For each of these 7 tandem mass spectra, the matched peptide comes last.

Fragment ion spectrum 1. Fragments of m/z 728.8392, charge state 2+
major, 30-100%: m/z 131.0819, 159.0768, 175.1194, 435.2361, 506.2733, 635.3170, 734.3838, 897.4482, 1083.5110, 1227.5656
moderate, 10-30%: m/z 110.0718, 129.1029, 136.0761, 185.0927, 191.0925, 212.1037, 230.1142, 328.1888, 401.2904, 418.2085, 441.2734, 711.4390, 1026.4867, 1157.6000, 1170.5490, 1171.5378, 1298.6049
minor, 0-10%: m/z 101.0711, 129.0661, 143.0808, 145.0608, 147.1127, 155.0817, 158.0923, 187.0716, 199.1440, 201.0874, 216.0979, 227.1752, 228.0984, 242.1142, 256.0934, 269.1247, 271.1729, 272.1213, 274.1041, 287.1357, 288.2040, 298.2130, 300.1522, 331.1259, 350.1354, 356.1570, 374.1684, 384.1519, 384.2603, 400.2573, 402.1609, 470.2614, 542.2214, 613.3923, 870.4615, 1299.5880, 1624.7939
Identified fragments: 101.0711 [int. AG-CO] | 129.0661 [int. AG] | 131.0819 [a_2] | 136.0761 [immonium Y] | 143.0808 [int. AA] | 145.0608 [int. GS] | 158.0923 [y_1-NH3] | 159.0768 [b_2] | 175.1194 [y_1] | 187.0716 [int. GE] | 201.0874 [int. EA] | 212.1037 [b_3-H2O] | 216.0979 [int. AGS] | 230.1142 [b_3] | 256.0934 [int. SGE-H2O] | 269.1247 [b_4-H2O] | 274.1041 [int. SGE] | 287.1357 [b_4] | 331.1259 [int. GSGE] | 350.1354 [int. GEY] | 356.1570 [b_5-H2O] | 374.1684 [b_5] | 418.2085 [y_3-NH3] | 435.2361 [y_3] | 506.2733 [y_4] | 542.2214 [b_7-H2O] | 635.3170 [y_5] | 734.3838 [y_6] | 897.4482 [y_7] | 1026.4867 [y_8] | 1083.5110 [y_9] | 1170.5490 [y_10] | 1227.5656 [y_11] | 1298.6049 [y_12]
Matches:
1. SAAGSGEYVEAPYR (0.99)
Chemical formula: C63H93N17O23
Protein match: Soluble epoxide hydrolase (SRIMR7_17780, A0ABY3Z120)
Stretches of unproven order: S1-A2, P12-Y13

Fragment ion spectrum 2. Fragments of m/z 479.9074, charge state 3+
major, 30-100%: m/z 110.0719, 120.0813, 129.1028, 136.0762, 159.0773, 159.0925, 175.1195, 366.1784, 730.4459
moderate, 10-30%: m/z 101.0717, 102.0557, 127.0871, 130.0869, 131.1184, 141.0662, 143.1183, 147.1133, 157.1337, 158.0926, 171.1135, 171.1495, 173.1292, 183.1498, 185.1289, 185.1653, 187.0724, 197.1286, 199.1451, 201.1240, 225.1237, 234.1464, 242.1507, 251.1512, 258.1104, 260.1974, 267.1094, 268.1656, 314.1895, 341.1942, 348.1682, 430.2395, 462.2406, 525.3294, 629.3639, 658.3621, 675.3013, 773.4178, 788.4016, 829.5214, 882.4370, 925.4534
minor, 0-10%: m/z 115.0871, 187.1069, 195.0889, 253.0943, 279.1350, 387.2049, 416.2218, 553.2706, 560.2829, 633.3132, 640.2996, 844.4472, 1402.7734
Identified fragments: 102.0557 [immonium E] | 110.0719 [immonium H] | 158.0926 [a_2] | 175.1195 [y_1] | 560.2829 [y_5] | 675.3013 [y_6] | 788.4016 [y_7] | 925.4534 [y_8]
Matches:
1. NADVLHLDEANAR (0.90)
Chemical formula: C59H96N20O22
Protein match: DNA topoisomerase 1 (topA, A0ABY3Z1Z7)
Stretches of unproven order: N1-L5, E9-A12

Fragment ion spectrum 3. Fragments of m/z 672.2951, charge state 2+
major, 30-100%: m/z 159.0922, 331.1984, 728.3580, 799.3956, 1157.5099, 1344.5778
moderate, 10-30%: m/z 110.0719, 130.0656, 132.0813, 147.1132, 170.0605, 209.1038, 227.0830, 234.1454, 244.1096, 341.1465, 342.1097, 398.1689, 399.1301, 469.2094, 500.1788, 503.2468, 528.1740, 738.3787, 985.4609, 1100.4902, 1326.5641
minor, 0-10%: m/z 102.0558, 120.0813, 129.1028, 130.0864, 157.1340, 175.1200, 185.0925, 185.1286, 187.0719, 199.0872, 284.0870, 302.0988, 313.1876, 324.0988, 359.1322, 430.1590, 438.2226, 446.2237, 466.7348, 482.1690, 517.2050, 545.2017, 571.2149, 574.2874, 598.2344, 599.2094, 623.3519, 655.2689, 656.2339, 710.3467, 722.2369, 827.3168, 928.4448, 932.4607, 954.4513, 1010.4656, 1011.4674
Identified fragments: 102.0558 [immonium E] | 129.1028 [y_1-H2O] | 130.0864 [y_1-NH3] | 147.1132 [y_1] | 159.0922 [immonium W] | 185.0925 [int. PS] | 187.0719 [int. GE] | 234.1454 [y_2] | 244.1096 [b_2] | 284.0870 [int. DGE-H2O] | 302.0988 [int. DGE] | 313.1876 [y_3-H2O] | 331.1984 [y_3] | 341.1465 [int. PAGD] | 359.1322 [b_3] | 446.2237 [y_4] | 503.2468 [y_5] | 517.2050 [a_5] | 545.2017 [b_5] | 574.2874 [y_6] | 710.3467 [y_8-H2O] | 728.3580 [y_8] | 799.3956 [y_9] | 928.4448 [y_10] | 985.4609 [y_11] | 1100.4902 [y_12] | 1157.5099 [y_13]
Matches:
1. WGDGEAGPAGDPSK (0.99)
Chemical formula: C57H82N16O22
Protein match: Esterase (SRIMR7_14750, A0ABY3Z4L6)
Stretches of unproven order: G7-P8

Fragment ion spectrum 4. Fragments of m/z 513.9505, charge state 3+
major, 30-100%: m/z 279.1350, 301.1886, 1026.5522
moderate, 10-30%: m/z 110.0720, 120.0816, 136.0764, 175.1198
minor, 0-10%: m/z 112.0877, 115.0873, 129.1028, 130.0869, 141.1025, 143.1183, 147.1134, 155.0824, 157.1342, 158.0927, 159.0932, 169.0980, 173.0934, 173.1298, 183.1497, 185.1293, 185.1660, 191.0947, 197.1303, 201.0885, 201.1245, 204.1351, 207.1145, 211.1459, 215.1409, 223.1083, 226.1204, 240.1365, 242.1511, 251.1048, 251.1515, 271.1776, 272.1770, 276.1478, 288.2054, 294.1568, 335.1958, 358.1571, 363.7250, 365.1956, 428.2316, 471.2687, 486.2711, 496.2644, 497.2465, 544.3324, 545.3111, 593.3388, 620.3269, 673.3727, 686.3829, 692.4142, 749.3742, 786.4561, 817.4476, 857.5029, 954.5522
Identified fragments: 110.0720 [immonium H] | 129.1028 [y_1-H2O] | 130.0869 [y_1-NH3] | 147.1134 [y_1] | 159.0932 [y_3-H2O²⁺] | 251.1515 [b_2] | 335.1958 [y_3] | 593.3388 [b_6] | 620.3269 [y_6] | 692.4142 [b_7] | 749.3742 [y_7]
Matches:
1. IHVVSGVVEGEVSTK (0.90)
Chemical formula: C67H114N18O23
Protein match: Large ribosomal subunit protein uL4 (rplD, A0ABY3Z4Y5)
Stretches of unproven order: I1-H2, V3-G6, G10-V12, S13-T14

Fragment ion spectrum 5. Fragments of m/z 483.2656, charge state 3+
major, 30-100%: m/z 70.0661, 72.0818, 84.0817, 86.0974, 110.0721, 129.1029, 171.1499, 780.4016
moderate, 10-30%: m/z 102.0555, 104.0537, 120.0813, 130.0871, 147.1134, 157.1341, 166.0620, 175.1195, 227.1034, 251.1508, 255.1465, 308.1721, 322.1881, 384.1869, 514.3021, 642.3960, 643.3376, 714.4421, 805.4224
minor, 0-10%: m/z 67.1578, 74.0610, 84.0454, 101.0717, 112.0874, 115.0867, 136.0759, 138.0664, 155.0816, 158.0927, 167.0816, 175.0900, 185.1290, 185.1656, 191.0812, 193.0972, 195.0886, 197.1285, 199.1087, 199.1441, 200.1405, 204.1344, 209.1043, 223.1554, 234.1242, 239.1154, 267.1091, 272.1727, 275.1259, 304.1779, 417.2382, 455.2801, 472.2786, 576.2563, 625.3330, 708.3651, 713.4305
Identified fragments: 70.0661 [immonium P] | 72.0818 [immonium V] | 74.0610 [y_1²⁺] | 84.0817 [immonium K-NH3] | 86.0974 [immonium L/I] | 110.0721 [immonium H] | 129.1029 [y_1-H2O] | 130.0871 [y_1-NH3] | 136.0759 [immonium Y] | 147.1134 [y_1] | 171.1499 [a_2] | 195.0886 [int. GH] | 199.1441 [b_2] | 204.1344 [y_2] | 275.1259 [int. HH] | 308.1721 [int. LGH] | 322.1881 [b_6²⁺] | 625.3330 [y_11²⁺] | 708.3651 [y_6] | 805.4224 [y_7]
Matches:
1. VVLGHHPYLNNGK (0.90)
Chemical formula: C66H102N20O17
Protein match: Calcineurin-like phosphoesterase (SRIMR7_05435, A0ABY3YV91)
Stretches of unproven order: L3-H6, Y8-N11

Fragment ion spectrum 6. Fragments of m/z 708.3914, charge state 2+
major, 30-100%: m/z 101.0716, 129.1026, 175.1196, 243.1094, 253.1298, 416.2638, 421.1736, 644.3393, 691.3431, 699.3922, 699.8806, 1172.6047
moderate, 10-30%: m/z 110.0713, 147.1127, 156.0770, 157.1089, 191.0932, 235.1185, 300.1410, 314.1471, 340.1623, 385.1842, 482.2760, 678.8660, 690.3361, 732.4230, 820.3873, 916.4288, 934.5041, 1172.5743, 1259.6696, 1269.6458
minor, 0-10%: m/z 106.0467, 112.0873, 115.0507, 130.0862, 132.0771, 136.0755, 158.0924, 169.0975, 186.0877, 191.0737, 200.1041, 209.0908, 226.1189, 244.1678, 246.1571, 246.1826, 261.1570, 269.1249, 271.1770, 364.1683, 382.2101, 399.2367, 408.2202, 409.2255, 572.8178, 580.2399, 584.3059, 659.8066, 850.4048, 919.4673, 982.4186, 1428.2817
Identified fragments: 112.0873 [immonium R-NH3] | 129.1026 [y_1-H2O] | 130.0862 [y_1-NH3] | 147.1127 [y_1] | 244.1678 [y_2] | 482.2760 [b_4] | 572.8178 [y_10-H2O²⁺] | 584.3059 [y_5] | 699.3922 [p-H2O²⁺] | 699.8806 [p-NH3²⁺] | 934.5041 [y_8] | 1172.6047 [b_10] | 1259.6696 [y_11] | 1269.6458 [b_11]
Matches:
1. RPVEPPRPNEPK (0.90)
Chemical formula: C62H102N20O18
Protein match: Uncharacterized protein (SRIMR7_29225, A0ABY3Z9V4)
Stretches of unproven order: P2-E4, P5-R7, P8-E10

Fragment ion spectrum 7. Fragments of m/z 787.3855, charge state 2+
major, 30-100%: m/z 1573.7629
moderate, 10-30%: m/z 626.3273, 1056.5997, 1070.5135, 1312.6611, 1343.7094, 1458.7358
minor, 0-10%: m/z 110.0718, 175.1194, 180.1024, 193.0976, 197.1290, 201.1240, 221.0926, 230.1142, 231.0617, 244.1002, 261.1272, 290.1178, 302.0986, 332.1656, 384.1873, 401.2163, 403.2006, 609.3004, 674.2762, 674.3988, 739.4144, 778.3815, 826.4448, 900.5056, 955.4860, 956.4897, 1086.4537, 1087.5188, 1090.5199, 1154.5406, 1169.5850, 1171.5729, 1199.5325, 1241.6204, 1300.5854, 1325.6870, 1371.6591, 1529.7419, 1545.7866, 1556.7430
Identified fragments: 175.1194 [y_1] | 231.0617 [b_2] | 302.0986 [b_3] | 401.2163 [int. WIT] | 674.2762 [b_6] | 674.3988 [y_5] | 778.3815 [p-H2O²⁺] | 1056.5997 [y_8] | 1086.4537 [b_9] | 1199.5325 [b_10] | 1300.5854 [b_11] | 1325.6870 [y_11-H2O] | 1343.7094 [y_11] | 1458.7358 [y_12] | 1573.7629 [p]
Matches:
1. DDATDRPEWITVR (0.99)
Chemical formula: C67H104N20O24
Protein match: PRC-barrel domain protein (SRIMR7_11620, A0ABY3YY85)
Stretches of unproven order: T4-D5, P7-E8

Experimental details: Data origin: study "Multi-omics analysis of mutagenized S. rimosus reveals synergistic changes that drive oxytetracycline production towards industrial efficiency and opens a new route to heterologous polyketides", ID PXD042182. This sample is of Streptomyces rimosus subsp. rimosus origin. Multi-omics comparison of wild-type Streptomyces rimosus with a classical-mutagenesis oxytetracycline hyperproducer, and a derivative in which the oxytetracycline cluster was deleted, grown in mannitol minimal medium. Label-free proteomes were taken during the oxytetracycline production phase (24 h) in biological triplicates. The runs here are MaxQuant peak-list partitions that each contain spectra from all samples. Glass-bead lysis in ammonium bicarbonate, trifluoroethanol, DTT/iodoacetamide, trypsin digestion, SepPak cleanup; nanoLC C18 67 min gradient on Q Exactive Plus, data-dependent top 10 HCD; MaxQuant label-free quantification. Enzymatic digestion was performed using trypsin. The peak lists were processed by MaxQuant, which moves fragments of known charge to their 1+ m/z.